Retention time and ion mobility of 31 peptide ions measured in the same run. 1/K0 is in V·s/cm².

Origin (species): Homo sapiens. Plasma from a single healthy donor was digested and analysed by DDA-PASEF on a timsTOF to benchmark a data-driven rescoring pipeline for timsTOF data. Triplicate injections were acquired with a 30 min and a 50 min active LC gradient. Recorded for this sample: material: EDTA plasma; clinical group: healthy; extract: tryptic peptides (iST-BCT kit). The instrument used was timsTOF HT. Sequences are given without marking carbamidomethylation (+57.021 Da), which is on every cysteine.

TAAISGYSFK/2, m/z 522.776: 34.3 min, 1/K0 0.860
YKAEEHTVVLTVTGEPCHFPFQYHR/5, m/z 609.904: 46.6 min, 1/K0 0.896
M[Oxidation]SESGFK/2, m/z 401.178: 6.7 min, 1/K0 0.754
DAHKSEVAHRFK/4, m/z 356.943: 5.7 min, 1/K0 0.702
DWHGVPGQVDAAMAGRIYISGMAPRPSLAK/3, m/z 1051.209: 49.7 min, 1/K0 1.259
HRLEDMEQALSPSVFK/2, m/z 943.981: 47.3 min, 1/K0 1.189
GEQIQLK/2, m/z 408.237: 18.0 min, 1/K0 0.767
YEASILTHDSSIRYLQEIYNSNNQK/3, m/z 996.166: 49.2 min, 1/K0 1.073
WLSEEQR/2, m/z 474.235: 19.0 min, 1/K0 0.812
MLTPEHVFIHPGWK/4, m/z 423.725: 46.9 min, 1/K0 0.798
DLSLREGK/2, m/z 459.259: 15.7 min, 1/K0 0.806
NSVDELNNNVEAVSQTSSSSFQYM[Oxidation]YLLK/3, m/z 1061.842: 51.0 min, 1/K0 1.151
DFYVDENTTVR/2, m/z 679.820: 37.5 min, 1/K0 0.951
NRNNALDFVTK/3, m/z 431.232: 32.5 min, 1/K0 0.733
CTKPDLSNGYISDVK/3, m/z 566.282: 33.4 min, 1/K0 0.892
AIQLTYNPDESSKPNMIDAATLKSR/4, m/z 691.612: 46.5 min, 1/K0 0.984
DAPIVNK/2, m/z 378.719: 11.4 min, 1/K0 0.725
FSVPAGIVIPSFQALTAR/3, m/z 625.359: 52.2 min, 1/K0 0.980
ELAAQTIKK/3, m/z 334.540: 11.3 min, 1/K0 0.679
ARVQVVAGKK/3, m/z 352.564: 6.2 min, 1/K0 0.686
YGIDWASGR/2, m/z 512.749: 39.8 min, 1/K0 0.814
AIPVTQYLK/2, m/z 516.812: 46.0 min, 1/K0 0.868
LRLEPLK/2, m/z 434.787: 29.8 min, 1/K0 0.842
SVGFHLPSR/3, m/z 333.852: 34.3 min, 1/K0 0.732
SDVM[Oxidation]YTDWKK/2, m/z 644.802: 22.0 min, 1/K0 0.946
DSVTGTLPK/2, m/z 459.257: 23.0 min, 1/K0 0.818
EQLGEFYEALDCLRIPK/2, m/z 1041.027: 51.5 min, 1/K0 1.261
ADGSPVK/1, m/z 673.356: 5.3 min, 1/K0 1.038
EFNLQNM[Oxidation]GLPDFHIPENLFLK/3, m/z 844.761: 51.9 min, 1/K0 0.978
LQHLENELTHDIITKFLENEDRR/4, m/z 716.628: 50.8 min, 1/K0 0.946
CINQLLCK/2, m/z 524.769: 34.3 min, 1/K0 0.883